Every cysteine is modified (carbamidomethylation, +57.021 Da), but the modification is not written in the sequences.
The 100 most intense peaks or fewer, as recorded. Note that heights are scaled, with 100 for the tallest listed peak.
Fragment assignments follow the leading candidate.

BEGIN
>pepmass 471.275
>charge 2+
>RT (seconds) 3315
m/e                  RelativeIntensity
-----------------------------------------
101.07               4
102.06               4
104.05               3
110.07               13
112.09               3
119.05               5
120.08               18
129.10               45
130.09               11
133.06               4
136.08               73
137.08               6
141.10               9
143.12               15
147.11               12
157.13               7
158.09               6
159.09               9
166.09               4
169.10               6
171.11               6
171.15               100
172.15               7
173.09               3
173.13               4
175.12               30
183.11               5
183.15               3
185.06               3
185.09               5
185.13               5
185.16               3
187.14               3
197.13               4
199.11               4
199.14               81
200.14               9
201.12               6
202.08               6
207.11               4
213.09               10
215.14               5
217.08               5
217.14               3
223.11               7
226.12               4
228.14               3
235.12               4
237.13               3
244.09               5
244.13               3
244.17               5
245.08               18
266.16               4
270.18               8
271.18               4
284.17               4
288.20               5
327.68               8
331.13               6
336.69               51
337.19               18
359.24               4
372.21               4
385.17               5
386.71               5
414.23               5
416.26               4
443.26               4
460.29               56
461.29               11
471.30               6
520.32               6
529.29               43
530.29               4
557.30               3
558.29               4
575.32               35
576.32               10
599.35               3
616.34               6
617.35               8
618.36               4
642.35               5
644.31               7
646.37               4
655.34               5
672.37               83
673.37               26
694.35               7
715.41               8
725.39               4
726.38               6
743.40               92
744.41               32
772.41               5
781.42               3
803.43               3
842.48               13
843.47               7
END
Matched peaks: 112.09 = Imm-R-17, 141.10 = int. AP-28, 143.12 = int. VA-28, 157.13 = int. AL-28, 158.09 = y1-17, 169.10 = int. AP, 171.11 = int. VA, 171.15 = a2, 172.15 = a2 M+1, 173.09 = int. TA, 175.12 = y1, 185.09 = int. PN(+0.98)-28, 185.13 = int. AL, 199.14 = b2, 213.09 = int. PN(+0.98), 217.08 = int. N(+0.98)T, 270.18 = b3, 271.18 = y2-17, 288.20 = y2, 327.68 = y6-18(2+), 336.69 = y6(2+), 337.19 = y6(2+) M+1, 359.24 = y3, 372.21 = y7(2+), 385.17 = int. APN(+0.98)T, 443.26 = y4-17, 460.29 = y4, 461.29 = y4 M+1, 557.30 = y5-18, 558.29 = y5-17, 575.32 = y5, 576.32 = y5 M+1, 655.34 = y6-17, 672.37 = y6, 673.37 = y6 M+1, 726.38 = y7-17, 743.40 = y7, 744.41 = y7 M+1, 842.48 = y8
ID: VVAPN(+0.98)TALR
Certainty: near certain, 99%
Chemical formula: C41H72N12O13
Intensity explained: 62%
Cleavages seen: 8 of 8
Source protein: Major vault protein (DPMN_006608, A0A9D4MVN2)
Neutral mass: 940.535 Da
Residues whose order the peaks leave open: none

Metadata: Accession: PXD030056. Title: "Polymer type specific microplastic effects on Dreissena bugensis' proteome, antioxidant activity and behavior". The sample analysed here came from Dreissena rostriformis bugensis. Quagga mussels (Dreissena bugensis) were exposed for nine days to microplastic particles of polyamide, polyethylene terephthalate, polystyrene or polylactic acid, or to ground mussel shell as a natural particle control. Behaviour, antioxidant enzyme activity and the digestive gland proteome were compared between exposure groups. Recorded for this sample: material: digestive gland. Proteins were subjected to digestion with trypsin. The mass spectrometer used for acquisition was Q Exactive HF-X.